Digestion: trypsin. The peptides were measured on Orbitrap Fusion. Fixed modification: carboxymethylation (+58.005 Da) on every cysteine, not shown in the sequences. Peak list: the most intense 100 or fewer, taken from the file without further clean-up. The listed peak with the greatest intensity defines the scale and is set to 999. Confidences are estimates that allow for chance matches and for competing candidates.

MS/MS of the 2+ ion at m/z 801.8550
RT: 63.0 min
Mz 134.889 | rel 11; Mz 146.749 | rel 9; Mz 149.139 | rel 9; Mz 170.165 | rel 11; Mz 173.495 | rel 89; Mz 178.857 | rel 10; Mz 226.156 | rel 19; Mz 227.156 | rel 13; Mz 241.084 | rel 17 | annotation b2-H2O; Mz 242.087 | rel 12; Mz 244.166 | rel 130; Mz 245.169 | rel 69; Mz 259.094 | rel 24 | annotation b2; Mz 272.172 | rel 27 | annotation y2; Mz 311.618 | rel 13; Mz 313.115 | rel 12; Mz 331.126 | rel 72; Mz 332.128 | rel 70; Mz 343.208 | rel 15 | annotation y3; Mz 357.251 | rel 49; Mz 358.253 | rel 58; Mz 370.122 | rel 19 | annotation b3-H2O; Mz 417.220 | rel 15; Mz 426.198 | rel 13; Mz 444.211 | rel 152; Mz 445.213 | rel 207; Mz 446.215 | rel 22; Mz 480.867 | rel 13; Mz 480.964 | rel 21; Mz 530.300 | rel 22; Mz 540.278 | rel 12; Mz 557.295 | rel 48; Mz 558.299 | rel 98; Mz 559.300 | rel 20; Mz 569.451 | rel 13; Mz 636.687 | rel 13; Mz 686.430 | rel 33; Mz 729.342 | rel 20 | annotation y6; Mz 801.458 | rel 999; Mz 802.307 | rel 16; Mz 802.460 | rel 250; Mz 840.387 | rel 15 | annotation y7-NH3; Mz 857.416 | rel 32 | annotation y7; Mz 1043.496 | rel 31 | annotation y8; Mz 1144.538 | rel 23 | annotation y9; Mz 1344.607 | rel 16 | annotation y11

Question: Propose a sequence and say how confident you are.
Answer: EEEATWQEQEAPR
Confidence in the match: very strong
Next best: none close

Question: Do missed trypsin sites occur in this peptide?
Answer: Count: 0.

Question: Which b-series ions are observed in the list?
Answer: b2.

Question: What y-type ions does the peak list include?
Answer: y2, y3, y6, y7, y8, y9 and y11.

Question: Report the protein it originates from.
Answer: [F-actin]-monooxygenase MICAL2 (MICAL2, O94851), residues 1077 to 1089.